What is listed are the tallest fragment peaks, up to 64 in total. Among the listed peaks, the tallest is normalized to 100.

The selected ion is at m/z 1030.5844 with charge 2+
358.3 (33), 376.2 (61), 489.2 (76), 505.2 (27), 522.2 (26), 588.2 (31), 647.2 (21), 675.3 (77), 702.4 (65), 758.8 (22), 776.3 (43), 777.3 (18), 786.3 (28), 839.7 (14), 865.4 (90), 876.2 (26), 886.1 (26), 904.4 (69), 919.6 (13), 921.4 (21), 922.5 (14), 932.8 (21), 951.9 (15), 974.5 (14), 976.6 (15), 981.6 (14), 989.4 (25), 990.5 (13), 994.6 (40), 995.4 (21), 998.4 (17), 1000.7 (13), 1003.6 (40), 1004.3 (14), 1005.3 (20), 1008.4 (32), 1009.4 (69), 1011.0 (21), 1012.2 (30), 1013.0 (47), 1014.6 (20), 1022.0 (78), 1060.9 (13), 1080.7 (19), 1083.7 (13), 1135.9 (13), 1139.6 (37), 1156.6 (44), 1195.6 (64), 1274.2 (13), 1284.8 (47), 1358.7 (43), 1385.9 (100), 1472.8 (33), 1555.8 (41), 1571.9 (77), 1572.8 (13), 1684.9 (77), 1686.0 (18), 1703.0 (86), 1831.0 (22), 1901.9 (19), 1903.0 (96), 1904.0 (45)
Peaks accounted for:
mz,ion
1385.9,y(9)
865.4,y(5)
1703.0,y(11)
1571.9,b(10)
1684.9,b(11)
675.3,b(3)
489.2,y(2)
904.4,b(5)
702.4,y(4)
1195.6,b(7)
376.2,y(1)
1284.8,y(8)
1156.6,y(7)
1358.7,b(8)
776.3,b(4)
1555.8,y(10)
358.3,b(1)
1472.8,b(9)
588.2,y(3)
786.3,b(10)++
505.2,b(2)
647.2,a(3)
1014.6,b(6)-H2O
1686.0,b(11) iso1
777.3,b(4) iso1
1572.8,b(10) iso1
Best candidate: (tmt)-QFK(ac)TQQYYNVLK(tmt)
Match probability: 0.99
Close rivals: none
Modifications: a TMT 6/10/11-plex tag on the N-terminus, acetylation on K3 and a TMT 6/10/11-plex tag on K12; Formula: C91[13C]8H152N20[15N]2O25; Calculated mass: 2059.1508 Da; Error: +1.7 ppm; Cleavages seen: 10 of 11; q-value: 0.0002; Source protein: Medium-chain acyl-CoA ligase ACSF2, mitochondrial (ACSF2, Q96CM8); Position in protein: 180-191; Organism: Homo sapiens; Order not shown by the fragments: Q6-Y7

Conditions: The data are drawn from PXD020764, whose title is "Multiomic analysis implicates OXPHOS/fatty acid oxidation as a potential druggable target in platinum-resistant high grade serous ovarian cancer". The sample under study is from Homo sapiens. Recorded for this sample: material: cells; health: high grade serous ovarian cancer; extract: acetyl-lysine peptide enrichment (acetylome); multiplexed conditions: cell line pairs (platinum-sensitive and resistant), carboplatin 8 h, 24 h or vehicle, plus bridge channel. Protease used: trypsin. Run on Orbitrap Fusion, fragmented with CID. The fragment scans are low resolution (about ±0.5 m/z).